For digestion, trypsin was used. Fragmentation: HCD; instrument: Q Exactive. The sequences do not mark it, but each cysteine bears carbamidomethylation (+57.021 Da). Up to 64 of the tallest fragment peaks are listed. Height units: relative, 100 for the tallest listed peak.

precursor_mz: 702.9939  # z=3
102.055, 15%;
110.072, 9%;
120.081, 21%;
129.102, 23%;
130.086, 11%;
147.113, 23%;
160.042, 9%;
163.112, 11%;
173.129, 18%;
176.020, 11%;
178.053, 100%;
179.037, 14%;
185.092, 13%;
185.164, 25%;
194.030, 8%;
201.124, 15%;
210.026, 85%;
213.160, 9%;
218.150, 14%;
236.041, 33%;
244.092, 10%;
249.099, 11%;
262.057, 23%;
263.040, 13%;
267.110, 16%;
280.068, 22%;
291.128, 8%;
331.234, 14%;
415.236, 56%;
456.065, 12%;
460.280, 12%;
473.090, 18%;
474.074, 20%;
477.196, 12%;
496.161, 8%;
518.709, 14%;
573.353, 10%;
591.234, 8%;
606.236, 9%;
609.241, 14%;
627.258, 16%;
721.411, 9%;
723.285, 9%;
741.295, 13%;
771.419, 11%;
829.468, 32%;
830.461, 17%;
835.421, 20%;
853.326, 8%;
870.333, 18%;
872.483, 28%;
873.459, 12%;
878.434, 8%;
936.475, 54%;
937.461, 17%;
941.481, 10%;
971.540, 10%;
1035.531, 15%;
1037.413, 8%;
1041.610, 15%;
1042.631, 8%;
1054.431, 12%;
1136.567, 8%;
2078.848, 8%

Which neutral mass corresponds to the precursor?
2105.960 Da, from (m/z − 1.00728) × 3.

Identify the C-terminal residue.
K, lysine.

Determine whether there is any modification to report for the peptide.
Yes. The peptide carries the following: oxidation on M13.

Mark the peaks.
{"147.113": "y1", "218.150": "y2", "331.234": "y3", "460.280": "y4", "573.353": "y5", "835.421": "y7", "936.475": "y8", "1035.531": "y9", "1136.567": "y10", "267.110": "b2", "627.258": "b5", "741.295": "b6", "870.333": "b7", "129.102": "y1-H2O", "130.086": "y1-NH3", "201.124": "y2-NH3", "771.419": "y7-CH4SO", "971.540": "y9-CH4SO", "249.099": "b2-H2O", "496.161": "b4-H2O", "609.241": "b5-H2O", "723.285": "b6-H2O", "853.326": "b7-NH3", "477.196": "b8-H2O^2", "1054.431": "b9-H2O", "102.055": "a1", "110.072": "imm. H"}

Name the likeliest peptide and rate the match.
EHCSINETTVTDM[+15.9949]LELAK - very strong

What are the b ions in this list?
b2, b5, b6 and b7.

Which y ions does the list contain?
y1, y2, y3, y4, y5, y7, y8, y9 and y10.